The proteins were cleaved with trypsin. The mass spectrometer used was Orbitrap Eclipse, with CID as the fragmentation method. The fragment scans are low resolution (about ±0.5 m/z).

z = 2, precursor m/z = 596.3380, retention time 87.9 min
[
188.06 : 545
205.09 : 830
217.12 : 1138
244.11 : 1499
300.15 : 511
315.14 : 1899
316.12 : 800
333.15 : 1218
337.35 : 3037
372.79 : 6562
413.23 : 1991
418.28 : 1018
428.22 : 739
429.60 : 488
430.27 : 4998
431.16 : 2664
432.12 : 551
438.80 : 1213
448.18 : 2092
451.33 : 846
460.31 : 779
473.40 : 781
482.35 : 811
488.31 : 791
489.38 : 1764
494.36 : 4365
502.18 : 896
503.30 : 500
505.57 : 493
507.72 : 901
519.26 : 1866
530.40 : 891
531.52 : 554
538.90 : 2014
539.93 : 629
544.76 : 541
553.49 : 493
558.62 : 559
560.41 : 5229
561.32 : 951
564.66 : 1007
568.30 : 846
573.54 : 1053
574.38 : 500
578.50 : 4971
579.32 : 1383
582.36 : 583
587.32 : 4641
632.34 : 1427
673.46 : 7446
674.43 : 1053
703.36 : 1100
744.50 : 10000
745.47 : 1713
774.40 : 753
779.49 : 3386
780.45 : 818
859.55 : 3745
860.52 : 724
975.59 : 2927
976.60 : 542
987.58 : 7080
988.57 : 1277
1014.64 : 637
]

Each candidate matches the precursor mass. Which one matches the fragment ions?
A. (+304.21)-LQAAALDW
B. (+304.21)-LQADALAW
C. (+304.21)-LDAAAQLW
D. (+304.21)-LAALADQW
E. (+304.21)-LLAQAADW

D, sequence (+304.21)-LAALADQW.

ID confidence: 0.99
Fragment ions: 205.09 -> y1 +W | 333.15 -> y2 +Q | 448.18 -> y3 +D | 519.26 -> y4 +A | 632.34 -> y5 +L | 703.36 -> y6 +A | 774.40 -> y7 +A | 418.28 -> b1 +(+304.21)-L | 489.38 -> b2 +A | 560.41 -> b3 +A | 673.46 -> b4 +L | 744.50 -> b5 +A | 859.55 -> b6 +D | 987.58 -> b7 +Q | 188.06 -> y1-NH3 | 315.14 -> y2-H2O | 502.18 -> y4-NH3 | 587.32 -> precursor-H2O^2 | 561.32 -> b3 M+1 | 674.43 -> b4 M+1 | 745.47 -> b5 M+1 | 860.52 -> b6 M+1 | 988.57 -> b7 M+1